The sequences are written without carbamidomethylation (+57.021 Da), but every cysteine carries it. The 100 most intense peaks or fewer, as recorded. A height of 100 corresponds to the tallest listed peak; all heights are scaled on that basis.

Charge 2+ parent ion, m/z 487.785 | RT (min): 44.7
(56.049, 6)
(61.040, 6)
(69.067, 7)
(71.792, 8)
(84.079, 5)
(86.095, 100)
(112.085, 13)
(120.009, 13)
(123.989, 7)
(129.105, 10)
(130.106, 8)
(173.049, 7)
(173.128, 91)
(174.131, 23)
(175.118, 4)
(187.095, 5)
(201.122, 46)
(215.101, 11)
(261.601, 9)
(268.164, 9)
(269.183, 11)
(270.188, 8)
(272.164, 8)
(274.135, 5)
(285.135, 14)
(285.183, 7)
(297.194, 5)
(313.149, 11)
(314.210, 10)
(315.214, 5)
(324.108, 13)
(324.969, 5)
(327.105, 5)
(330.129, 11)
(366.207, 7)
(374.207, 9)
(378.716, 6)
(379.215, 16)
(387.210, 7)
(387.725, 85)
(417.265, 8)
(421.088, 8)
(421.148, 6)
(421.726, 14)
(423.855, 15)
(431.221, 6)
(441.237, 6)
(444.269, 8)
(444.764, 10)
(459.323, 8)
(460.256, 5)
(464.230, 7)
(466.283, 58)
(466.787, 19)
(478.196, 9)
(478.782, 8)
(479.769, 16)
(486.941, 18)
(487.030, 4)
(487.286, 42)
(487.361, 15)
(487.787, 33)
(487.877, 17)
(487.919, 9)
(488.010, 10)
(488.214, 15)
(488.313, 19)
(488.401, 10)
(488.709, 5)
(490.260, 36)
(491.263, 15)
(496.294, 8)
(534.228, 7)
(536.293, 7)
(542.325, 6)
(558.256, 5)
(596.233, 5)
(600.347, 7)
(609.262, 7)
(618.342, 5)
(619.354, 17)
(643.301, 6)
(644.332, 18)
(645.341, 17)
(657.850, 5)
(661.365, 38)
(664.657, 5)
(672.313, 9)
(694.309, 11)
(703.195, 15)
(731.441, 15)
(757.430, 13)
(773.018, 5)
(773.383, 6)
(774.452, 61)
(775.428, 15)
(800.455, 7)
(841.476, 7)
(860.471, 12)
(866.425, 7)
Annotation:
y1 175.12
y4 490.26
y5 661.37
y6 774.45
y6^2+ 387.73
y7^2+ 444.27
b2 201.12
b3 314.21
b7 800.46
y5-NH3 644.33
y6-NH3 757.43
y6-H2O^2+ 378.72
y6-NH3^2+ 379.22
a2 173.13
precursor-H2O^2+ 478.78
precursor^2+ 487.79
imm(L/I) 86.10
imm(R-NH3) 112.09
a2 13C 174.13
b3 13C 315.21
y4 13C 491.26
Match: SIIK(carb)SLDR
Assignment confidence: 90%
PTMs: carbamylation on K4
Elemental formula: C41H75N13O14
Calculated mass: 973.5556 Da
Intensity explained: 44%
Bonds covered: 5 of 7
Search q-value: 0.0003
Protein match: Saccharopine dehydrogenase (HFX_6053, I3RAC0)
Residues: 168-175
Species: Haloferax mediterranei
Order taken from the database: S5-D7

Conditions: Sample source (organism): Haloferax mediterranei ATCC 33500. The sample: strain: R-4 (ATCC 33500); material: membrane fraction (detergent micelles); genotype: wild type; treatment: anaerobic with 50 mM nitrate (denitrifying); time: 6 days anaerobic incubation; medium: 20% salt water with 0.5% yeast extract; extract: Triton X-100 solubilised membrane proteins; method: reversed-phase peptide LC, positive ESI QTOF, Auto MS/MS. Proteolysis was carried out with trypsin. Fragmentation = CID.